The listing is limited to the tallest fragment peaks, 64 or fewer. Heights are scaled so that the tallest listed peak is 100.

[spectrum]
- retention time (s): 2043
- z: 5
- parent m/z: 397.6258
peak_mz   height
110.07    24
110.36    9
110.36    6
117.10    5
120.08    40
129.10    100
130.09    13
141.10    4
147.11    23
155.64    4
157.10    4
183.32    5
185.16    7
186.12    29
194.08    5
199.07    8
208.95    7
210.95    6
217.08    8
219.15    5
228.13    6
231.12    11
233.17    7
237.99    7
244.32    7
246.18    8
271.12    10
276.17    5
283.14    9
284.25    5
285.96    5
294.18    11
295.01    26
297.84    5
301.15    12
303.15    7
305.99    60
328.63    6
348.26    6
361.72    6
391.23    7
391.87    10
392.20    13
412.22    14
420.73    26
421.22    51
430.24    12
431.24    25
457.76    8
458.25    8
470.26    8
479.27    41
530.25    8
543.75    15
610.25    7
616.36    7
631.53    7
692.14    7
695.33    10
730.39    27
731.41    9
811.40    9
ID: GKDIKGVSEIVQNGKHFK
Confidence: 99%
Formula: C88H146N26O26
Calculated monoisotopic mass: 1983.0902 Da
Share of listed intensity explained: 49%
Protein: Fatty acid-binding protein, liver (FABP1, P07148)
Location: 32-49
Precursor neutral mass: 1983.093 Da
Residues the ladder does not order: G1-K2, I4-I10, V11-Q12, G14-K15
Fragment assignments: 110.07 (imm(H)), 120.08 (imm(F)), 129.10 (y1-H2O), 130.09 (y1-NH3), 147.11 (y1), 186.12 (b2), 283.14 (b3-H2O), 294.18 (y2), 301.15 (b3), 421.22 (y7-NH3^2), 431.24 (y3), 470.26 (EIVQ internal), 479.27 (y8^2), 616.36 (y5), 730.39 (y6)

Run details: Sample organism: Homo sapiens. Proteins were proteolysed with trypsin. Acquired with HCD fragmentation.